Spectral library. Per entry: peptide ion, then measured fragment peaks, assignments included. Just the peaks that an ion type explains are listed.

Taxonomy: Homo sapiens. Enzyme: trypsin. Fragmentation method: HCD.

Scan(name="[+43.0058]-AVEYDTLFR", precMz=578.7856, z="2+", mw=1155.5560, data={
    120.081: (9, "imm. F"),
    136.076: (14, "imm. Y"),
    158.093: (4, "y1-NH3"),
    175.119: (49, "y1"),
    186.124: (15, "a2"),
    201.123: (17, "int. VE-CO"),
    214.119: (42, "b2"),
    215.139: (6, "int. TL"),
    217.083: (5, "int. DT"),
    229.118: (21, "int. VE"),
    261.160: (4, "int. LF"),
    279.098: (6, "int. YD"),
    305.161: (17, "y2-NH3"),
    315.166: (4, "a3"),
    322.187: (21, "y2"),
    343.161: (15, "b3"),
    380.146: (10, "int. YDT"),
    418.246: (5, "y3-NH3"),
    435.271: (18, "y3"),
    493.232: (3, "int. YDTL"),
    509.192: (4, "int. EYDT"),
    518.307: (10, "y4-H2O"),
    536.319: (79, "y4"),
    633.335: (10, "y5-H2O"),
    651.345: (50, "y5"),
    704.290: (3, "b6-H2O"),
    796.405: (7, "y6-H2O"),
    814.409: (91, "y6"),
    925.441: (23, "y7-H2O"),
    943.452: (100, "y7"),
    1042.522: (17, "y8")
})
Estimated confidence: 0.99

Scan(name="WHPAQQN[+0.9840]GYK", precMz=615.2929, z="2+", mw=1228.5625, data={
    110.073: (4, "imm. H"),
    129.104: (2, "y1-H2O"),
    130.088: (2, "y1-NH3"),
    136.077: (2, "imm. Y"),
    147.114: (3, "y1"),
    159.093: (10, "imm. W"),
    235.121: (1, "int. HP"),
    296.153: (10, "a2"),
    324.148: (86, "b2"),
    367.201: (7, "y3"),
    425.217: (4, "int. PAQQ"),
    453.724: (4, "y8++"),
    482.229: (8, "y4"),
    522.253: (8, "y9++"),
    540.246: (11, "int. PAQQN[+0.9840]"),
    593.266: (3, "y5-NH3"),
    606.780: (9, "parent-NH3++"),
    610.287: (4, "y5"),
    721.326: (3, "y6-NH3"),
    738.344: (3, "y6"),
    809.382: (5, "y7"),
    906.439: (100, "y8")
})
Estimated confidence: 0.99

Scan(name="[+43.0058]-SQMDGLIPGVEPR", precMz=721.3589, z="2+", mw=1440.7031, data={
    175.119: (35, "y1"),
    241.094: (27, "b2-H2O"),
    272.172: (31, "y2"),
    286.141: (7, "int. DGL"),
    383.194: (6, "int. PGVE"),
    401.216: (6, "y3"),
    562.193: (23, "b5"),
    637.337: (6, "y6-NH3"),
    654.357: (100, "y6"),
    675.282: (6, "b6"),
    767.441: (22, "y7"),
    937.546: (21, "y9"),
    1052.574: (20, "y10")
})
Estimated confidence: 0.99